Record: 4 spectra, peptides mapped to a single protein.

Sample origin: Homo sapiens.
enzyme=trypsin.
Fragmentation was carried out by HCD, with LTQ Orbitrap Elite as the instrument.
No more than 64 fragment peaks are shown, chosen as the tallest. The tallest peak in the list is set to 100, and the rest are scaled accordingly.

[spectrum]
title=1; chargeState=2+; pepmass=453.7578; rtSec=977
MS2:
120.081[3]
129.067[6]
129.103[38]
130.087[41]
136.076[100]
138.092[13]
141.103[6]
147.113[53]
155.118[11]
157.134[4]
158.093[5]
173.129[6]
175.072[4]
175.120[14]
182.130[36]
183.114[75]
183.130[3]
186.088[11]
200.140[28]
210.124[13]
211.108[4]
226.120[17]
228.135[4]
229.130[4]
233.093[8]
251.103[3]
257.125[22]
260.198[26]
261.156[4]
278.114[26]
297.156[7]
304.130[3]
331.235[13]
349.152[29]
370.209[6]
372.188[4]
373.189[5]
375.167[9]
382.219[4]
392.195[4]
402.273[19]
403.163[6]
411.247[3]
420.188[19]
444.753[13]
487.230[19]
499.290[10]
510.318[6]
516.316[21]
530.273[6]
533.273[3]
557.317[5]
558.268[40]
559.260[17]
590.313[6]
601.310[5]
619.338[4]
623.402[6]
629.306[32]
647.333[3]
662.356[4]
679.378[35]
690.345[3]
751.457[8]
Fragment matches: 136.076 is imm. Y, 147.113 is y1, 130.087 is y1-NH3, 558.268 is b5-H2O, 129.103 is y1-H2O, 679.378 is y6, 629.306 is b6-H2O, 349.152 is internal YNA, 200.140 is a2, 278.114 is internal YN, 260.198 is y2, 257.125 is internal NAA, 516.316 is y5, 402.273 is y4, 487.230 is b4-H2O, 420.188 is internal YNAA, 210.124 is b2-H2O, 444.753 is p-H2O++, 331.235 is y3, 186.088 is internal NA, 499.290 is y5-NH3, 370.209 is internal NAAI, 373.189 is b3-H2O, 158.093 is internal NA-CO, 211.108 is b2-NH3, 662.356 is y6-NH3, 228.135 is b2
Hits:
#1 QVYNAAIK 99%

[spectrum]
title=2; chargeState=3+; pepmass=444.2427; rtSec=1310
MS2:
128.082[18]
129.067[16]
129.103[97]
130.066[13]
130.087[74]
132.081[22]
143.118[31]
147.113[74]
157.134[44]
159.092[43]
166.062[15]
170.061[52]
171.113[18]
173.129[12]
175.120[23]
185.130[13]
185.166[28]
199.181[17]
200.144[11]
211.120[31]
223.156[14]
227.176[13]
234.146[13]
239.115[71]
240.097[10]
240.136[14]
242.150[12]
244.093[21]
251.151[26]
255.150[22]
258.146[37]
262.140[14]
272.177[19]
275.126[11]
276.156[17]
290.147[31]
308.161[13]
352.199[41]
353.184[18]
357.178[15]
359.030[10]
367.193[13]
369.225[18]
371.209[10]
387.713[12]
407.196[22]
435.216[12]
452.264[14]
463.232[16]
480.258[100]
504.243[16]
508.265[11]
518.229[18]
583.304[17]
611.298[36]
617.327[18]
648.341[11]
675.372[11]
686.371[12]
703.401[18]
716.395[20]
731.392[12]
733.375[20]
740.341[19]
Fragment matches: 129.103 is y1-H2O, 130.087 is y1-NH3, 147.113 is y1, 159.092 is imm. W, 733.375 is y6, 272.177 is a2, 234.146 is y2, 367.193 is y6++, 508.265 is y4, 371.209 is y3
Hits:
#1 WLLANPQHHSK 90%

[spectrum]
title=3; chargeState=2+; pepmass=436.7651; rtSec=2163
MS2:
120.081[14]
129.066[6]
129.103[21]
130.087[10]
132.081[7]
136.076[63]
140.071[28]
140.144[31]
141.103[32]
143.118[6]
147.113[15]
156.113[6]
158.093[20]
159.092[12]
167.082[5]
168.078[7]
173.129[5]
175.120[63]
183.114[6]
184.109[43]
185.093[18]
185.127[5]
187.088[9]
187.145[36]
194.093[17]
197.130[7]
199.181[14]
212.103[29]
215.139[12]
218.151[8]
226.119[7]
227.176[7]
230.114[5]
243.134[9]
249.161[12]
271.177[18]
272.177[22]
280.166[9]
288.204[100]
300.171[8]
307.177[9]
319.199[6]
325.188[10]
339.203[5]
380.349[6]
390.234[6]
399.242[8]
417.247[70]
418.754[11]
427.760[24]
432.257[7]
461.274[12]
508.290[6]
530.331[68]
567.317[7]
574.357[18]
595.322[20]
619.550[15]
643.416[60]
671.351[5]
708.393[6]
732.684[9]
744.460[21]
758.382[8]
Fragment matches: 288.204 is y2, 417.247 is y3, 530.331 is y4, 175.120 is y1, 643.416 is y5, 187.145 is internal TL-CO, 212.103 is b2-H2O, 427.760 is p-H2O++, 744.460 is y6, 158.093 is y1-NH3, 271.177 is y2-NH3, 199.181 is internal LI-CO, 215.139 is internal TL, 325.188 is b3-H2O, 243.134 is internal IE, 197.130 is internal TL-H2O, 567.317 is b5-H2O, 227.176 is internal LI, 230.114 is b2
Hits:
#1 QTLIEIR 99%

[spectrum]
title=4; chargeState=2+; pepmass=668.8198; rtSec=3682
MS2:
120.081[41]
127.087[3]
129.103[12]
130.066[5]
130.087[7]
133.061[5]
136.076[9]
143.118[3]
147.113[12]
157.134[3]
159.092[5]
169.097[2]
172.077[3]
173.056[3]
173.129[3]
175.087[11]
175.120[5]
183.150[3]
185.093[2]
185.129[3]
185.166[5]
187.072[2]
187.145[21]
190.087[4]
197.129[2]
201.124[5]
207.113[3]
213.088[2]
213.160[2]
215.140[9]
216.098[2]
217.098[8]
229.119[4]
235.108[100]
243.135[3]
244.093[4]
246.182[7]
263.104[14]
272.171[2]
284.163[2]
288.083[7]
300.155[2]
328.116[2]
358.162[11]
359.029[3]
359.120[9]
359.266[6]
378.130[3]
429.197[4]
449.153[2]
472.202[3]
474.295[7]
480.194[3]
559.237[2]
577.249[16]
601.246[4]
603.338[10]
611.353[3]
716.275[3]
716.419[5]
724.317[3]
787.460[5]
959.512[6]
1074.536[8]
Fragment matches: 235.108 is a2, 120.081 is imm. F, 263.104 is b2, 129.103 is y1-H2O, 147.113 is y1, 358.162 is internal IED, 603.338 is y5, 359.120 is internal DGDA, 215.140 is internal IE-CO, 1074.536 is y10, 474.295 is y4, 288.083 is internal DGD, 130.087 is y1-NH3, 246.182 is y2, 959.512 is y9, 359.266 is y3, 787.460 is y7, 716.419 is y6, 185.166 is internal LV-CO, 201.124 is internal DL-CO, 429.197 is internal DAIE, 244.093 is internal GDA, 229.119 is internal DL, 173.056 is internal DG, 185.129 is internal AI, 157.134 is internal AI-CO, 243.135 is internal IE, 378.130 is b3, 300.155 is internal DAI, 213.160 is internal LV, 187.072 is internal DA
Hits:
#1 DFDGDAIEDLVK 99%

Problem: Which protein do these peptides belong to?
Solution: Kelch-like protein 8 (KLHL8, Q9P2G9).

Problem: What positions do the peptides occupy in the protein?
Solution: QTLIEIR (105-111), DFDGDAIEDLVK (112-123), QVYNAAIK (229-236), WLLANPQHHSK (237-247).

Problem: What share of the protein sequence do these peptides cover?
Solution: 6% of the sequence (38 out of 620 residues).